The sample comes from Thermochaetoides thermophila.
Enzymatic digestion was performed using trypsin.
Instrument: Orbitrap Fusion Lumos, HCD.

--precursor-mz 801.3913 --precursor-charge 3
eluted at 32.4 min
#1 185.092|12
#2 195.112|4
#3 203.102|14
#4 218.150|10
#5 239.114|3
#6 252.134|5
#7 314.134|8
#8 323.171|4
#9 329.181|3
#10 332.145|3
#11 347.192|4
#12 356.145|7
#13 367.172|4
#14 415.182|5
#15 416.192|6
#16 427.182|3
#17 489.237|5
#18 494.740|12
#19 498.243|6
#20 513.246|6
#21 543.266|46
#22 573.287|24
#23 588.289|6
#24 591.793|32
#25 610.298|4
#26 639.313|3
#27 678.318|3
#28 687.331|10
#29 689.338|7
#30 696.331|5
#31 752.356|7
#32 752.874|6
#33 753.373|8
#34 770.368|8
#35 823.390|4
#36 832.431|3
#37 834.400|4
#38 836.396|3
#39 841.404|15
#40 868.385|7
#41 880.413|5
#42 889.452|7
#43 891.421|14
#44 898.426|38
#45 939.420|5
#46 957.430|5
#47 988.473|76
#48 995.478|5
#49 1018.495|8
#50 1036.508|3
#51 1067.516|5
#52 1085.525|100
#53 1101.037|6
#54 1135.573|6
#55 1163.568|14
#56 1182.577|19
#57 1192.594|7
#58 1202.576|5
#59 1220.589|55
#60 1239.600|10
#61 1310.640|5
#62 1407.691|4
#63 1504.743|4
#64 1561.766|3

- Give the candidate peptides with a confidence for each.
  TTETVTHAGPPAGPPPGFNPEEAK
Estimated confidence: very high, 99%
Lower-ranked matches: none

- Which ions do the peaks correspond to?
  1085.525 y10 | 988.473 y9 | 1220.589 b13 | 543.266 y10 2+ | 898.426 b9 | 591.793 y11 2+ | 573.287 y5 | 1182.577 y11 | 841.404 b8 | 203.102 b2 | 1163.568 b12 | 891.421 y8 | 494.740 y9 2+ | 185.092 b2-H2O | 687.331 y6 | 218.150 y2 | 1239.600 y12 | 770.368 b7 | 314.134 b3-H2O | 753.373 y15 2+ iso1 | 356.145 int. PEE | 1192.594 a13 | 752.356 b7-H2O | 513.246 int. PPGFN | 416.192 int. PGFN | 752.874 y15 2+ | 498.243 b10 2+ | 1135.573 a12 | 995.478 b10 | 1202.576 b13-H2O | 415.182 b4-H2O | 252.134 int. GPP | 1067.516 y10-H2O | 489.237 b10-H2O 2+ | 880.413 b9-H2O | 1310.640 y13 | 1407.691 y14 | 195.112 int. PP | 347.192 y3 | 610.298 int. PPPGFN | 823.390 b8-H2O | 323.171 int. AGPP | 834.400 y7 | 1504.743 y15 | 367.172 int. THAG | 329.181 y3-H2O | 239.114 int. TH | 1561.766 y16 | 332.145 b3 | 427.182 int. PEEA

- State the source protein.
  Letm1 RBD domain-containing protein (CTHT_0073430, G0SHU7, Chaetomium thermophilum), residues 60 to 83.